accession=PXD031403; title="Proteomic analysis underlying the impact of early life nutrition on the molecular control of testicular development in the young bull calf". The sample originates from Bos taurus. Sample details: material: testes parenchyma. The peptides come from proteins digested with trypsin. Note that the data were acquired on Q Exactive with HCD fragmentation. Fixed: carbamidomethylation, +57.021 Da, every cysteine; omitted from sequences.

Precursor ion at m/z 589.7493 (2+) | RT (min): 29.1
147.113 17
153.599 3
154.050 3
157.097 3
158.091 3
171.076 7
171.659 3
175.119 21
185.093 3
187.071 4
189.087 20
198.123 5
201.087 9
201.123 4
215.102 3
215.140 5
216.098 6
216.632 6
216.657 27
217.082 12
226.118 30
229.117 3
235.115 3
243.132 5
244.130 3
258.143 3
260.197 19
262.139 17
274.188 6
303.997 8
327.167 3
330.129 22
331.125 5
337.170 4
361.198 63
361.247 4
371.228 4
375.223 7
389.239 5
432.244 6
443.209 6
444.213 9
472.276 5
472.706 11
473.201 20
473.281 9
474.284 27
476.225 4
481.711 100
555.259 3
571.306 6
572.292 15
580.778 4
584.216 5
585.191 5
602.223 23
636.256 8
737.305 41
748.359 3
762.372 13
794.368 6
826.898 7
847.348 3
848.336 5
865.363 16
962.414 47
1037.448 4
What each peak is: 175.119 [y1], 361.198 [y2], 476.225 [y3], 636.256 [y4], 737.305 [y5], 865.363 [y6], 962.414 [y7], 481.711 [y7++], 217.082 [b2], 158.091 [y1-NH3], 847.348 [y6-H2O], 848.336 [y6-NH3], 472.706 [y7-H2O++], 473.201 [y7-NH3++], 189.087 [a2], 198.123 [internal PQ-CO], 226.118 [internal PQ], 327.167 [internal PQT], 602.223 [internal PQTCD]
ID: SEPQTCDWR (99%)
Mods: only the fixed ones
Formula: C48H71N15O18S
Calculated mass: 1177.4822 Da
Error: +1.5 ppm
Intensity explained: 55%
From protein: Cathepsin W (CTSW, F1MHV4)
Residues: 126-134
Precursor neutral mass: 1177.484 Da